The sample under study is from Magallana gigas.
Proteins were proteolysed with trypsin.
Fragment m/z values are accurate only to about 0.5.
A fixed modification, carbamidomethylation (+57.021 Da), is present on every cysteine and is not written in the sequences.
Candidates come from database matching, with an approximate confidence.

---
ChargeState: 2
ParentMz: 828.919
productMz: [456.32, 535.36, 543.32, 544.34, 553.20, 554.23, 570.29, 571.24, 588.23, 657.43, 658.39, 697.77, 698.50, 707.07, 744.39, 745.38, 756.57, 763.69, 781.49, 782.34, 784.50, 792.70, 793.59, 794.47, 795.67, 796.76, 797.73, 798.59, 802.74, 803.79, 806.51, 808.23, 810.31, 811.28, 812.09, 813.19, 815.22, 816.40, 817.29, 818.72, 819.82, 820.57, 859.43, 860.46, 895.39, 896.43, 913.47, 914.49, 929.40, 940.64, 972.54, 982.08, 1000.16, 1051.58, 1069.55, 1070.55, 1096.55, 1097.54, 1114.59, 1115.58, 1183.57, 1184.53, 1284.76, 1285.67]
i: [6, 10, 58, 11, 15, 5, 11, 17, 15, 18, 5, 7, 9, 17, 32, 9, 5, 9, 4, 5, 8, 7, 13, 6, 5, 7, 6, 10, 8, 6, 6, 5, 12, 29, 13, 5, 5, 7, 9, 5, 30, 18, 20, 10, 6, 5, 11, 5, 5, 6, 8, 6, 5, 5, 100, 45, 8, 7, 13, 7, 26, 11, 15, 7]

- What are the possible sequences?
  MLGATNPLDSNPGTIR
Probability correct: 99%
Not ruled out: n/a

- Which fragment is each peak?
  543.32 = y5; 657.43 = y6 +N; 744.39 = y7 +S; 859.43 = y8 +D; 972.54 = y9 +L; 1069.55 = y10 +P; 535.36 = y10++; 1183.57 = y11 +N; 1284.76 = y12 +T; 707.07 = y14++ +GA; 763.69 = y15++ +L; 588.23 = b6; 913.47 = b9 +PLD; 1114.59 = b11 +SN; 1051.58 = y10-H2O; 456.32 = b5-H2O; 570.29 = b6-H2O; 571.24 = b6-NH3; 781.49 = b8-NH3; 895.39 = b9-H2O; 1096.55 = b11-H2O; 819.82 = prec-H2O++; 544.34 = y5 isotope; 658.39 = y6 isotope; 745.38 = y7 isotope; 860.46 = y8 isotope; 914.49 = b9 isotope; 1070.55 = y10 isotope; 1115.58 = b11 isotope; 1184.53 = y11 isotope; 1285.67 = y12 isotope

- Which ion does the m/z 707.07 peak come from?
  m/z 707.07 is due to y14++, that is, the last 14 residues (GATNPLDSNPGTIR), charge 2+.

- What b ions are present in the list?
  b6, b9 and b11.

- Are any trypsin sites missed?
  None present.

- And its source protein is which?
  Nucleoside diphosphate kinase (CGI_10021159, K1RHA5), residues 91 to 106 (shared; other genes: 1).